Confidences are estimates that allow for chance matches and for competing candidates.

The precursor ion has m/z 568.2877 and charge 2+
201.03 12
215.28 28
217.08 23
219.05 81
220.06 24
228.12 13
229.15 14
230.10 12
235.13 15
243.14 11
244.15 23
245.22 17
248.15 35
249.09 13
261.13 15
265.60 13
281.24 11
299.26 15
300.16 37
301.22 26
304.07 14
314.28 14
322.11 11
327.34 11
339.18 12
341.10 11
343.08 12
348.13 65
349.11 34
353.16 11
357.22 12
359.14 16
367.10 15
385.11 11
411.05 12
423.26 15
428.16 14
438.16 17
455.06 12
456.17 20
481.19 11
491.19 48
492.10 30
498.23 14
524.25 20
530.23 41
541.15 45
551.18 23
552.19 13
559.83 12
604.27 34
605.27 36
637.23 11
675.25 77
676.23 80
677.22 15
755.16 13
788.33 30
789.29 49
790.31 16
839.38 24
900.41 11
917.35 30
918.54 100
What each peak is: y2 (248.15), y4 (491.19), y5 (604.27), y6 (675.25), y7 (788.33), y8 (917.35), b2 (219.05), b3 (348.13), y3-H2O (359.14), y8-NH3 (900.41), b2-H2O (201.03)
Likeliest peptide: SMEIAINETK (0.99)
Formula: C47H82N12O18S; Cleavages seen: 6 of 9; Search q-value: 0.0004; Taxon: Bacillus subtilis; Neutral mass: 1134.561 Da

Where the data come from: Derived from Bacillus subtilis subsp. subtilis NCIB 3610 = ATCC 6051 = DSM 10. Recorded for this sample: strain: NCIB 3610; material: pellicle biofilm cells; time: 32 h. The protease used was trypsin. For these spectra the fragmentation method was HCD. MS2 resolution: low (0.5 m/z tolerance).